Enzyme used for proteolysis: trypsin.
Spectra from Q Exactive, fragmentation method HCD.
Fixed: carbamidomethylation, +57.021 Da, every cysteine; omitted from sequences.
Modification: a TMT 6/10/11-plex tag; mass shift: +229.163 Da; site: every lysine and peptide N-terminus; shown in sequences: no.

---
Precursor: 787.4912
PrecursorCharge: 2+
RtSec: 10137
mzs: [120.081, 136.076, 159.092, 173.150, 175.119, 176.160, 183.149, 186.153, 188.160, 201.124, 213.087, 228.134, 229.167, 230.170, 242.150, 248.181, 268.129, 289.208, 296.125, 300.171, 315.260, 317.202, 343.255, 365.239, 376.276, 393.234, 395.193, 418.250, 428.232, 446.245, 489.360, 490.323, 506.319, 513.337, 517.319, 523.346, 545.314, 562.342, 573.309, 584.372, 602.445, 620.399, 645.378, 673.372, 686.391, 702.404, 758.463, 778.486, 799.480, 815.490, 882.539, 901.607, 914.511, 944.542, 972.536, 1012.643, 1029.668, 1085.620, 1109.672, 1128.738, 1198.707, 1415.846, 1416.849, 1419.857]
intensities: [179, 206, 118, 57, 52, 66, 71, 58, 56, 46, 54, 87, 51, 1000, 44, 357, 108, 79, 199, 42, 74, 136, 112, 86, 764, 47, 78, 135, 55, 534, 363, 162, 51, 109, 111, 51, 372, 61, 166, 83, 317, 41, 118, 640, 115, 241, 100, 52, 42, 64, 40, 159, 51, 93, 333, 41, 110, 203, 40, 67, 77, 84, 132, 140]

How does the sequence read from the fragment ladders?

For the precursor at m/z 787.4912 in charge state 2+, the neutral mass is 1572.968 Da.

Take water plus a proton (19.018) as the start and read the y series from the C-terminus:
y1 376.276: +357.258 = K(+229.16)
y2 489.360: +113.084 = L/I
y3 602.445: +113.085 = L/I
y5 901.607: +299.162 = a gap, perhaps L/I + W
y6 1029.668: +128.061 = Q
y7 1128.738: +99.070 = V
Delta (MH+ - last y): 445.24 = a gap, perhaps D + T, or E + S, after taking off the terminal +229.16

b ions read from the N-terminal end; the starting point is a proton (1.007):
b1 317.202: +316.195 = S with the terminal +229.16
b2 446.245: +129.043 = E
b3 545.314: +99.069 = V
b4 673.372: +128.058 = Q
b6 972.536: +299.164 = a gap, perhaps L/I + W
b7 1085.620: +113.084 = L/I
b8 1198.707: +113.087 = L/I
Taking water and the last b ion from MH+ leaves 357.26 = K(+229.16)

Sequence with mass gaps: SEVQ[gap 299.164]LLK. I and L are not distinguished.

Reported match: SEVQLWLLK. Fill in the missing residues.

299.164: LW, 299.163 by calculation
Total: 1572.965 Da calculated, 1572.968 Da from the precursor.

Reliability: very strong
Fragment ions: 376.276 [y1]; 489.360 [y2]; 602.445 [y3]; 901.607 [y5]; 1029.668 [y6]; 1128.738 [y7]; 317.202 [b1]; 446.245 [b2]; 545.314 [b3]; 673.372 [b4]; 972.536 [b6]; 1085.620 [b7]; 1198.707 [b8]; 1012.643 [y6-NH3]; 428.232 [b2-H2O]; 289.208 [a1]; 418.250 [a2]; 517.319 [a3]; 645.378 [a4]; 944.542 [a6]; 778.486 [precursor-H2O 2+]; 228.134 [internal-VQ]; 242.150 [internal-QL]; 300.171 [internal-LW]; 159.092 [immonium W]; 230.170 [tag ion]